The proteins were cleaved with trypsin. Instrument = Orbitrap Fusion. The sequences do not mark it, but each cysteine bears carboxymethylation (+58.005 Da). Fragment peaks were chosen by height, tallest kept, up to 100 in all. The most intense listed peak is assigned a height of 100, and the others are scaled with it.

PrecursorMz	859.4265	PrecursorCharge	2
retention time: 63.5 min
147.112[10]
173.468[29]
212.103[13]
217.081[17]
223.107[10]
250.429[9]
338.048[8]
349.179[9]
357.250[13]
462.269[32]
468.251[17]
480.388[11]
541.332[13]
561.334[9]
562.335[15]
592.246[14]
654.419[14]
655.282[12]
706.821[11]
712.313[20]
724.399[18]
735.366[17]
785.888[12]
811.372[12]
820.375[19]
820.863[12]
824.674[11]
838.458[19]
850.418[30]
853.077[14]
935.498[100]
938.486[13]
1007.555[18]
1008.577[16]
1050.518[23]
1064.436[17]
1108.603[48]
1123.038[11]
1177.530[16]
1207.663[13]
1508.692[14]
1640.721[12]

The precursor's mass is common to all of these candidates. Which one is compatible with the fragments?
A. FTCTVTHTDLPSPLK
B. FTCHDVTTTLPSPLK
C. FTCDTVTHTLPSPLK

Answer A: FTCTVTHTDLPSPLK. Per candidate, the matched b and y ions number 11 for A, 8 for B and 8 for C.

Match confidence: very strong, 99%
Peak identities: y1+ = 147.112; y3+ = 357.250; y5+ = 541.332; b5-H2O+ = 592.246; y6+ = 654.419; y13++ = 735.366; y14++ = 785.888; parent-H2O++ = 850.418; y9+ = 1007.555; b9+ = 1064.436; y10+ = 1108.603; b10+ = 1177.530; y11+ = 1207.663